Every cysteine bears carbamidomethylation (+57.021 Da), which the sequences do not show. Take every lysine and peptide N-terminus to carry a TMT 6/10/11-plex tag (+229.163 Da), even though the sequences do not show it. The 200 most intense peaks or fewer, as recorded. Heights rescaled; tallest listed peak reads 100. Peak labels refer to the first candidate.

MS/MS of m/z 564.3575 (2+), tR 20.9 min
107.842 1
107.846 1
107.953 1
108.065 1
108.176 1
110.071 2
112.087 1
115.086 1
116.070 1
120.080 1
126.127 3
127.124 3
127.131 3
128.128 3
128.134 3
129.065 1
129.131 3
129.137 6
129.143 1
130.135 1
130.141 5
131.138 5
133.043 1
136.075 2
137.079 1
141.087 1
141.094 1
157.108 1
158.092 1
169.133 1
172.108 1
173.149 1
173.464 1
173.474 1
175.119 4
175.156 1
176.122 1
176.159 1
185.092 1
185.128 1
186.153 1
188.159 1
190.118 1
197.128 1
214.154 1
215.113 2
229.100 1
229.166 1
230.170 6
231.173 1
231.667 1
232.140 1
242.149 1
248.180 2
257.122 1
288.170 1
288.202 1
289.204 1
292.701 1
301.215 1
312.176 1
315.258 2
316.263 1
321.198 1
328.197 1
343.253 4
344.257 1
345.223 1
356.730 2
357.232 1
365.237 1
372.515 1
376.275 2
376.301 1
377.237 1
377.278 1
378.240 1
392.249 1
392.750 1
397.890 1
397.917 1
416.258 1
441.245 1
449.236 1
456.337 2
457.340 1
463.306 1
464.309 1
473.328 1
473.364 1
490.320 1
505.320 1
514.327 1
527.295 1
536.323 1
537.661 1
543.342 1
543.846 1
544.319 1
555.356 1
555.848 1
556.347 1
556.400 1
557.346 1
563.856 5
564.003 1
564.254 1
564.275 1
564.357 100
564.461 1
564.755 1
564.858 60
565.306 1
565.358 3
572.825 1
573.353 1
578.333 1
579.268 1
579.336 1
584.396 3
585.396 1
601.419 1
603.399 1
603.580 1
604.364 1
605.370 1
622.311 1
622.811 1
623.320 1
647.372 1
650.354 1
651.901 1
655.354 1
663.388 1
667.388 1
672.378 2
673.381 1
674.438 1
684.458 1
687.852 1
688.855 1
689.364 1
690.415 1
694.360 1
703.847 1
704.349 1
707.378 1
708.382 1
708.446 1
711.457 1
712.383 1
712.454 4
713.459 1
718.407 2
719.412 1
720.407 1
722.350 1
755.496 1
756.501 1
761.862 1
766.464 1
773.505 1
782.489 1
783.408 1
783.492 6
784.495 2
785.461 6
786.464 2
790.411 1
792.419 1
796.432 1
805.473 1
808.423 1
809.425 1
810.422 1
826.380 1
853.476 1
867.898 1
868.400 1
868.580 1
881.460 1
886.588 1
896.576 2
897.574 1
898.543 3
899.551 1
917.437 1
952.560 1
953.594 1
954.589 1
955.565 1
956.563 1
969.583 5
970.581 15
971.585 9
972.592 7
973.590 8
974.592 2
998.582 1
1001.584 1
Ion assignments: 112.09 = immonium R-NH3, 126.13 = reporter ion, 127.12 = reporter ion, 127.13 = reporter ion, 128.13 = reporter ion, 128.13 = reporter ion, 129.13 = reporter ion, 129.14 = reporter ion, 129.14 = reporter ion, 130.14 = reporter ion, 130.14 = reporter ion, 131.14 = reporter ion, 157.11 = y1-H2O, 158.09 = y1-NH3, 175.12 = y1, 176.12 = y1 isotope, 215.11 = y2-NH3, 230.17 = whole tag, 231.17 = whole tag isotope, 232.14 = y2, 242.15 = int. AIG, 315.26 = a1, 316.26 = a1 isotope, 328.20 = y3-NH3, 343.25 = b1, 344.26 = b1 isotope, 345.22 = y3, 416.26 = y4, 441.25 = int. LQQA, 456.34 = b2, 457.34 = b2 isotope, 527.30 = y5-NH3, 544.32 = y5, 555.36 = parent-H2O++, 555.85 = parent-NH3++, 556.35 = parent-NH3++ isotope, 556.40 = a3, 564.36 = parent++, 564.86 = parent++ isotope, 565.36 = parent++ 2nd isotope, 584.40 = b3, 585.40 = b3 isotope, 655.35 = y6-NH3, 672.38 = y6, 673.38 = y6 isotope, 684.46 = a4, 712.45 = b4, 713.46 = b4 isotope, 755.50 = a5, 766.46 = b5-NH3, 783.49 = b5, 784.50 = b5 isotope, 785.46 = y7, 786.46 = y7 isotope, 868.58 = a6, 896.58 = b6, 897.57 = b6 isotope, 953.59 = b7, 954.59 = b7 isotope
Plausible peptides:
* LLQQAIGR (0.99)
PTMs: only the fixed ones
Molecular formula: C47[13C]4H91N14[15N]O13
Theoretical neutral mass: 1126.7025 Da
Explained intensity: 71%
Cleavages seen: 7 of 7
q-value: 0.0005
From protein: Alpha,alpha-trehalose phosphate synthase subunit-like protein (CTHT_0055710, G0SC30)
Position in protein: 128-135
Neutral mass: 1126.700 Da
Likely interfering peptide: FINNYTEDSK, charge 3, m/z 563.63; its peaks: 376.28 = y1, 463.31 = y2, 490.32 = b2, 578.33 = y3, 604.36 = b3, 707.38 = y4, 718.41 = b4, 808.42 = y5

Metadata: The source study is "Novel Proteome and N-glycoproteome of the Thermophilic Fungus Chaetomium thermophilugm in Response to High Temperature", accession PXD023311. Sample organism: Thermochaetoides thermophila. Sample conditions: strain: CGMCC 3.17990; material: mycelium; medium: CCM medium; time: 3 days growth; temperature: 30, 50 and 55 °C mixed in one TMT set; fraction: 16. Proteolytic enzyme: trypsin. How were the spectra acquired? On Q Exactive Plus, using HCD.